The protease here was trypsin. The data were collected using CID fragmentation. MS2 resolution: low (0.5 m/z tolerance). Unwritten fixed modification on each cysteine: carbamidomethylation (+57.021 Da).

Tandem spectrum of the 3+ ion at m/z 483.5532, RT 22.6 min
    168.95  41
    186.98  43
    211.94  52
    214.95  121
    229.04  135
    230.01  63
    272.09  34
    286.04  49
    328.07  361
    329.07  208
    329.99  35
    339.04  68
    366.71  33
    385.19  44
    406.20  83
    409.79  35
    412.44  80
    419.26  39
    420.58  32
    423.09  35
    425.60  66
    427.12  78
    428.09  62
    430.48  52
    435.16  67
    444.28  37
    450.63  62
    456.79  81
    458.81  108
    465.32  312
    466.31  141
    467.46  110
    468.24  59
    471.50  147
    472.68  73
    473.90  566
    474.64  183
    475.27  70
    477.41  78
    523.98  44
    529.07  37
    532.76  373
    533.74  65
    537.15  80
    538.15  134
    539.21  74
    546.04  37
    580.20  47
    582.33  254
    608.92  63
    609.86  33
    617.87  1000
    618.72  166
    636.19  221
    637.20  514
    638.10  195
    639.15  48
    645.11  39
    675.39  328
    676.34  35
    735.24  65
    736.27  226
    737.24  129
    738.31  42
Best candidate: VDAVSHMESSGSSR
Match probability: 0.99
Monoisotopic mass: 1447.6362 Da
Mass error: +1.1 ppm
Bonds covered: 6 of 13
Observed mass: 1447.638 Da
Order taken from the database: S5-E8, G11-R14
Labelled peaks: b2 at 214.95; b3 at 286.04; b4 at 385.19; y4 at 406.20; y5-H2O at 475.27; y10²⁺ at 532.76; y6 at 580.20; y11²⁺ at 582.33; y12²⁺ at 617.87; y13²⁺ at 675.39